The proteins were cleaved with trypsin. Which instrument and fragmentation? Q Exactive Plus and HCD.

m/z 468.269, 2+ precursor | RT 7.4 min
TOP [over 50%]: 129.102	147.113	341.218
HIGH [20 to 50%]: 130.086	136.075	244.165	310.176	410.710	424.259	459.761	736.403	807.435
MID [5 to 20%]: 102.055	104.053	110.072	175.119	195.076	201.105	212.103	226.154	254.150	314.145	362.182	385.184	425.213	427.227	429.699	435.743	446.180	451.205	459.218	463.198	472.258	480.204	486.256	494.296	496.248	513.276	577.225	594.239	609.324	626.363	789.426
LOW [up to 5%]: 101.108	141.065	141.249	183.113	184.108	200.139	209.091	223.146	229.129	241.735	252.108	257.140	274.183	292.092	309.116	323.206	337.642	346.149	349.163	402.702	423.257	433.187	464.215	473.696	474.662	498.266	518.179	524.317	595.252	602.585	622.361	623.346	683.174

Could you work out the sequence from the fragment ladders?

Precursor neutral mass is 934.523 Da (m/z 468.269, charge state 2+).

y series, C-terminal residue first, counted from water plus a proton (19.018):
y1 147.113: +128.095 = K
y2 310.176: +163.063 = Y
y3 423.257: +113.081 = L/I
y4 494.296: +71.039 = A
y5 622.361: +128.065 = Q
y6 736.403: +114.042 = N
y7 807.435: +71.032 = A
From the last y ion to the whole peptide (MH+): 128.10 = K

For the b series, read from the N-terminus and start from a proton (1.007):
b2 200.139: +199.132 = a gap that may be A + K (this step gives no order)
b? 513.276: +313.137 = a stretch that the mass alone does not identify
b? 626.363: +113.087 = L/I
b? 789.426: +163.063 = Y
From the last b ion up to MH+ less water: 128.09 = K

Assigned peptide KANQALYK, theoretical mass 934.524 Da. The steps do not tell L from I, so the letters chosen there are not shown by the ladders.

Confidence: secure, 99%
Assigned peaks:
* 101.108 = a(1)
* 129.102 = y(1)-H2O
* 130.086 = y(1)-NH3
* 136.075 = imm(Y)
* 147.113 = y(1)
* 183.113 = b(2)-NH3
* 200.139 = b(2)
* 257.140 = b(5)²⁺
* 310.176 = y(2)
* 314.145 = internal-ANQ
* 385.184 = internal-ANQA
* 423.257 = y(3)
* 425.213 = b(4)-NH3
* 427.227 = internal-NQAL
* 459.761 = precursor-NH3²⁺
* 494.296 = y(4)
* 496.248 = b(5)-NH3
* 513.276 = b(5)
* 622.361 = y(5)
* 626.363 = b(6)
* 736.403 = y(6)
* 789.426 = b(7)
* 807.435 = y(7)